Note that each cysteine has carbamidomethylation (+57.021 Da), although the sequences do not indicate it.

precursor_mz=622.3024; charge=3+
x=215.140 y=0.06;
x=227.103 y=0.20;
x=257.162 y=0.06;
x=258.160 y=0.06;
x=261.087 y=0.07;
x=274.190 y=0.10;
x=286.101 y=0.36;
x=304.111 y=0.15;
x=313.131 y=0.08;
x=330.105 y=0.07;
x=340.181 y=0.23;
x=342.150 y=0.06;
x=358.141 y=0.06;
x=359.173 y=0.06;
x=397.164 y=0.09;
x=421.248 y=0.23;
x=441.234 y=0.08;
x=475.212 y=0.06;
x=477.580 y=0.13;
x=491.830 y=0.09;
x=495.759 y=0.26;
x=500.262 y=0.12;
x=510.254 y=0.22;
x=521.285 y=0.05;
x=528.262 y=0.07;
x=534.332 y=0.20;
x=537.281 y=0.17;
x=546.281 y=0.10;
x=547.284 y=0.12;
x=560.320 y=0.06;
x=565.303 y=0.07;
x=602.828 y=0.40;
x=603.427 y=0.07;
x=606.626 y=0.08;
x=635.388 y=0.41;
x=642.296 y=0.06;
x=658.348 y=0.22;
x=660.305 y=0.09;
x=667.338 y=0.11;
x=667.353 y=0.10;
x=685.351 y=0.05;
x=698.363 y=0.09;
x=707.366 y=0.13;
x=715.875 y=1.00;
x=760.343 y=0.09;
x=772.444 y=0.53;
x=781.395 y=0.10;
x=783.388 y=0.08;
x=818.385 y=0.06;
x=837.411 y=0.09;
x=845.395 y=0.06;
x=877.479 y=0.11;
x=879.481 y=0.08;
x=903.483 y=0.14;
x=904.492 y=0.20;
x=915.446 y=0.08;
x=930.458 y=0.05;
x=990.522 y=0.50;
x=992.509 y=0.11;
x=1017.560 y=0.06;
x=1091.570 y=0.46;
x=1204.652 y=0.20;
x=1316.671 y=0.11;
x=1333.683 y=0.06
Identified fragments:
  274.19 y2 +VR
  421.25 y3 +F
  534.33 y4 +L
  635.39 y5 +T
  772.44 y6 +H
  903.48 y7 +M
  990.52 y8 +S
  495.76 y8^2
  1091.57 y9 +T
  546.28 y9^2
  1204.65 y10 +L
  602.83 y10^2
  1333.68 y11 +E
  667.35 y11^2
  715.88 y12^2 +P
  781.40 y13^2 +M
  304.11 b3 +SSE
  257.16 y2-17
  537.28 y9-18^2
  1316.67 y11-17
  658.35 y11-18^2
  707.37 y12-17^2
  837.41 y14-17^2
  286.10 b3-18
  215.14 int LT
  227.10 int PE
  261.09 int EM
  358.14 int EMP
  441.23 int PELT
  528.26 int PELTS
Match: SSEMPELTSMHTLFVR
Posterior probability: 0.99
Not ruled out: none found
Formula: C80H129N21O26S2
Backbone bonds with an ion: 12 of 15
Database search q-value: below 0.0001
Protein match: Myeloperoxidase (Mpo, P11247)

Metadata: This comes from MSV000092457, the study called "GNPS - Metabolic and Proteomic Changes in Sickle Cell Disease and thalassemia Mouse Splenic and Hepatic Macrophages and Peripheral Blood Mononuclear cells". Source species: Mus musculus. Experimental condition: material: spleen macrophages; health: beta-thalassemia; genotype: Hbbth3/+ (heterozygous beta1/beta2 globin deletion). Digested with trypsin. Acquired on timsTOF Pro 2.